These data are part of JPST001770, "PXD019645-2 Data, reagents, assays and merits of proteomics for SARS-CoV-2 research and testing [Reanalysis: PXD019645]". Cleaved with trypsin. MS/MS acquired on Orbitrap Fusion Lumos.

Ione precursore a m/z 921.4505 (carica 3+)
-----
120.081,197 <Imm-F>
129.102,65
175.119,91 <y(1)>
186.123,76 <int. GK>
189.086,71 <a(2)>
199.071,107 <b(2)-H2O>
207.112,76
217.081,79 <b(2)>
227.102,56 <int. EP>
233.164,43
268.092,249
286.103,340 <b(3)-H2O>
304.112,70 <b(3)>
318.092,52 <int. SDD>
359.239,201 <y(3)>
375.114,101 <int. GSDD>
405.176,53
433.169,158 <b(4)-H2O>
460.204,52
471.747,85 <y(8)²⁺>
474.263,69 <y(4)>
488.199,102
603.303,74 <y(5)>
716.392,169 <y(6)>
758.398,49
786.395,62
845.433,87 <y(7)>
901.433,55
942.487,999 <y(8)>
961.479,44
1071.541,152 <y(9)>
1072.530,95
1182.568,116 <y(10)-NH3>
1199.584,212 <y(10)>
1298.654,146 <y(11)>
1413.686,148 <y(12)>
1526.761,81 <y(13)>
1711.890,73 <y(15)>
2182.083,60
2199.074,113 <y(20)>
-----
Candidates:
#1 DTSFLGSDDIGKIDVQEPELEDLAR: 99%
Mods: none; Precursor mass error: +0.1 ppm; Cleavages seen: 16 of 24; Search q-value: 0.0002; Order taken from the database: D1-T2, F4-L5, G6-I10, G11-K12, L23-A24